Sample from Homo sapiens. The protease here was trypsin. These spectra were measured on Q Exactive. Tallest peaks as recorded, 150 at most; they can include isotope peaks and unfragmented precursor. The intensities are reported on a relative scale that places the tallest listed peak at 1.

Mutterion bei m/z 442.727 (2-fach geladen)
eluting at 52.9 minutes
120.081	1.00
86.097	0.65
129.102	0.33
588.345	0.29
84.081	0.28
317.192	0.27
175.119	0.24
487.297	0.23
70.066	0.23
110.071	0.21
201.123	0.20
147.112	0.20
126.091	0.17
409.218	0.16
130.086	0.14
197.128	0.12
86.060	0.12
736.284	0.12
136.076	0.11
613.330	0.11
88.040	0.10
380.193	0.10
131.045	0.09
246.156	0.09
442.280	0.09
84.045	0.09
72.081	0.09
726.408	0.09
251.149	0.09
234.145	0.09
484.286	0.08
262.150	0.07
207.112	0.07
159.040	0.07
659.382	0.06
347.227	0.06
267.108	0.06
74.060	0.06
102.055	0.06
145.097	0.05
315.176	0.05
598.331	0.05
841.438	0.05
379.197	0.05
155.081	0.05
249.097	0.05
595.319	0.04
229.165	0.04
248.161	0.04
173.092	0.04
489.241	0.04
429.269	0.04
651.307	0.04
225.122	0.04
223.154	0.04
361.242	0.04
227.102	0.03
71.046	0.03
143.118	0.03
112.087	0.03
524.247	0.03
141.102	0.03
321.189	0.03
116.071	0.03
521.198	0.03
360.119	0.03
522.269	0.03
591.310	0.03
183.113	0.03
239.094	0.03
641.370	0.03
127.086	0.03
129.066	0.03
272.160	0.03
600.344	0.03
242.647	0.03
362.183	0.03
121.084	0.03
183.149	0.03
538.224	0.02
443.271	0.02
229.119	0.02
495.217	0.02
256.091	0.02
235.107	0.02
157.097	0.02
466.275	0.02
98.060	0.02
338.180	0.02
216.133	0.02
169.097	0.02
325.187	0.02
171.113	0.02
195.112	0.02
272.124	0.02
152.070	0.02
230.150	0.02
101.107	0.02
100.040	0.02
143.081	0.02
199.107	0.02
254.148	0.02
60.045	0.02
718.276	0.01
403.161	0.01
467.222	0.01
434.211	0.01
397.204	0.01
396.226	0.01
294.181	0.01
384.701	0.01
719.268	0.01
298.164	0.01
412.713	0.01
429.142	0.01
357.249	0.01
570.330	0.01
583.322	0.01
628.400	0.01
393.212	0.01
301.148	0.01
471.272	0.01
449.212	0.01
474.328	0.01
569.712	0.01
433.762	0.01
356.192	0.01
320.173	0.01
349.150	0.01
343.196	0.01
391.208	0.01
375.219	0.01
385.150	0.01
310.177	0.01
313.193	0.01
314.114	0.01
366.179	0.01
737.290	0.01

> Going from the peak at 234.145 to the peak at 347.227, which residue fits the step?
The interval measures 113.082 and matches leucine or isoleucine (L/I), residue mass 113.084.

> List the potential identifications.
(+43.01)-DLEHLSK
Reliability: probable, 85%
Not ruled out: other (unlikely, 15%)

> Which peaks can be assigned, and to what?
147.112 -> y1, 234.145 -> y2, 347.227 -> y3, 484.286 -> y4, 242.647 -> y4²⁺, 613.330 -> y5, 726.408 -> y6, 159.040 -> b1, 272.124 -> b2, 538.224 -> b4, 651.307 -> b5, 129.102 -> y1-H2O, 130.086 -> y1-NH3, 216.133 -> y2-H2O, 466.275 -> y4-H2O, 595.319 -> y5-H2O, 298.164 -> y5-H2O²⁺, 131.045 -> a1, 434.211 -> prec-NH3²⁺, 320.173 -> internal HLS-H2O, 338.180 -> internal HLS, 362.183 -> internal LEH-H2O, 380.193 -> internal LEH, 467.222 -> internal EHLS, 60.045 -> S immonium, 84.045 -> E-H2O immonium, 84.081 -> K-NH3 immonium, 86.097 -> L/I immonium, 88.040 -> D immonium, 101.107 -> K immonium, 102.055 -> E immonium, 110.071 -> H immonium

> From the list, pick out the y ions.
y1, y2, y3, y4, y5 and y6.

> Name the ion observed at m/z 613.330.
That's y5 at m/z 613.330, in other words the last 5 residues (EHLSK), charge 1+.

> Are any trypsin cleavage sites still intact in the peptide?
No.

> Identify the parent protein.
Protein disulfide-isomerase A4 (PDIA4, P13667), residues 623 to 629.